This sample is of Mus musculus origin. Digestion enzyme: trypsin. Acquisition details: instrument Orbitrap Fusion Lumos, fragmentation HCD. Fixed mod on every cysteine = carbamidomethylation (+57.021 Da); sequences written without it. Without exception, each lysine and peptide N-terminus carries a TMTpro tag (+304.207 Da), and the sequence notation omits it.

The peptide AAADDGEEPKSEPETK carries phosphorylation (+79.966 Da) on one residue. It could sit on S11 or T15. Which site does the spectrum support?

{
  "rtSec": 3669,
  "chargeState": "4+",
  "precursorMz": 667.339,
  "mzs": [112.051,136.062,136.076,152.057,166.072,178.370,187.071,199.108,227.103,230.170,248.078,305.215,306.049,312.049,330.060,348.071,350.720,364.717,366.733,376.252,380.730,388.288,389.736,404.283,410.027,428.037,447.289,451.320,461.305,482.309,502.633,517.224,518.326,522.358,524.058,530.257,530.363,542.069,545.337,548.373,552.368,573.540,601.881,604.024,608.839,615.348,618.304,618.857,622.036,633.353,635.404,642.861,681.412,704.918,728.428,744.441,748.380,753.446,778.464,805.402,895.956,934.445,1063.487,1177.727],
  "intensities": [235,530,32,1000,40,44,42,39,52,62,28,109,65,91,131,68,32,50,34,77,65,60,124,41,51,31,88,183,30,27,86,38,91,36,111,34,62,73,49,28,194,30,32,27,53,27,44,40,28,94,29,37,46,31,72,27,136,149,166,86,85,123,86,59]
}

S11 fits y4^2 at 389.736, y2 at 552.368 and y4 at 778.464; the alternative, T15, fails to. The site turns out to be S11: AAADDGEEPKS(+79.97)EPETK.

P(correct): 0.99
Peak assignments: 552.37 y2, 451.32 y1, 778.46 y4, 753.45 y8-98^2, 748.38 b5, 389.74 y4^2, 934.45 b7, 305.22 tag ion, 633.35 b4, 518.33 b3, 447.29 b2, 1063.49 b8, 805.40 b6, 895.96 b12-98^2, 376.25 b1, 380.73 y4-18^2, 681.41 y3, 704.92 y7-98^2, 615.35 b4-18